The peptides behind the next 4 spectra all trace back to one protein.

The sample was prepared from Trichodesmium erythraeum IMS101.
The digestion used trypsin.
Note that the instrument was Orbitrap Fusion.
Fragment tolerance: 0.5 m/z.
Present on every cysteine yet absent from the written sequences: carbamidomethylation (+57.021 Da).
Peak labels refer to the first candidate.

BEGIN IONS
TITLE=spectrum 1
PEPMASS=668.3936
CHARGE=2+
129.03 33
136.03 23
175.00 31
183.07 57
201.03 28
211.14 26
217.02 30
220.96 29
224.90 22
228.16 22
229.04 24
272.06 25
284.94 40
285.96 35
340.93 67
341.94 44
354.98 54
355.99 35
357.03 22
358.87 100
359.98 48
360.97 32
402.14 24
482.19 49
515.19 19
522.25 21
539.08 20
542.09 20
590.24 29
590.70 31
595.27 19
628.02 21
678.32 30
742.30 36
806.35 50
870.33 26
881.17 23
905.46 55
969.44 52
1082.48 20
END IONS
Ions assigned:
129.03	a2
175.00	y1
272.06	y2
482.19	y4
590.70	y10(2+)
595.27	y5
742.30	y6
870.33	y7
969.44	y8
1082.48	y9
Candidates:
- GVPIVQM(+15.99)LPIPR [confident]

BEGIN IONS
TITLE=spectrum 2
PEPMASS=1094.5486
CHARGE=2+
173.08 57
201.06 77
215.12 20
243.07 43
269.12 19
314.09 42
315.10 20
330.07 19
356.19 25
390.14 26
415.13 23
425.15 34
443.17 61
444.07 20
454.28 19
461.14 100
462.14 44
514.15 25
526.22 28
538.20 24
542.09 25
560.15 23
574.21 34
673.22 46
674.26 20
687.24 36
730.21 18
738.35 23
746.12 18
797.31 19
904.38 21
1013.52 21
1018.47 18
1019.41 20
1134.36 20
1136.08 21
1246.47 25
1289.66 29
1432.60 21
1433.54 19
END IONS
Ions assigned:
173.08	a2
201.06	b2
314.09	b3
390.14	y3
415.13	a4
425.15	b4-18
443.17	b4
444.07	b4 M+1
461.14	y4
538.20	b5-18
574.21	y5
687.24	y6
738.35	b7-18
1018.47	y9
1246.47	y11
1432.60	y13
1433.54	y13 M+1
Candidates:
- TVIELAEGELDDTDLIANEK [confident]

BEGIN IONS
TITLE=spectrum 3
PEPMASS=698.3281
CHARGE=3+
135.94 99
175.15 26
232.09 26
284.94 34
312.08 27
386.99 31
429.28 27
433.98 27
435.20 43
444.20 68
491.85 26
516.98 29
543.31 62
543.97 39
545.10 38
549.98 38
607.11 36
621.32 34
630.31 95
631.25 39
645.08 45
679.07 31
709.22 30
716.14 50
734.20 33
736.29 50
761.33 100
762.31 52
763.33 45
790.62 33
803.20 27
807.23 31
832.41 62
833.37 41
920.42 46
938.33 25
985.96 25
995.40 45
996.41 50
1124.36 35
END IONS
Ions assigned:
135.94	imm(Y)
175.15	y1
232.09	y2
444.20	y4
543.31	y5
549.98	b9(2+)
630.31	y6
761.33	y7
762.31	y7 M+1
832.41	y8
833.37	y8 M+1
995.40	y9
1124.36	y10
Candidates:
- NEM(+15.99)SQSYLEYAMSVIVGR [confident]

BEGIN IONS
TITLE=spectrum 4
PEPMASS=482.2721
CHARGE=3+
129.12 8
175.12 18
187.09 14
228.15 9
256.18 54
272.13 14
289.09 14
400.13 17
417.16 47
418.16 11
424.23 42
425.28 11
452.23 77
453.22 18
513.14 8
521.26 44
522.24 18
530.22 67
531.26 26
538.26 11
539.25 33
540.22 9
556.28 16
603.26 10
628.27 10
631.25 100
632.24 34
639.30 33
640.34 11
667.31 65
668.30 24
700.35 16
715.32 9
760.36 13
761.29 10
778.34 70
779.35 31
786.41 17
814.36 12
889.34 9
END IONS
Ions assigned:
175.12	y1
228.15	a2
256.18	b2
289.09	y2
400.13	y3-17
417.16	y3
418.16	y3 M+1
452.23	b4
453.22	b4 M+1
513.14	y4-17
521.26	b5-18
530.22	y4
531.26	y4 M+1
539.25	b5
540.22	b5 M+1
631.25	y5
632.24	y5 M+1
667.31	b6
668.30	b6 M+1
760.36	y6-18
778.34	y6
779.35	y6 M+1
814.36	b7
889.34	y7-17
Candidates:
- RVPVSQFTLQNR [confident]

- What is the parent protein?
  DNA gyrase subunit A (gyrA, Q10X34).

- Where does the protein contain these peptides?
  NEMSQSYLEYAMSVIVGR (15-32), TVIELAEGELDDTDLIANEK (489-508), GVPIVQMLPIPR (586-597), RVPVSQFTLQNR (769-780).

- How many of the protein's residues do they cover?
  62/885 residues (7%).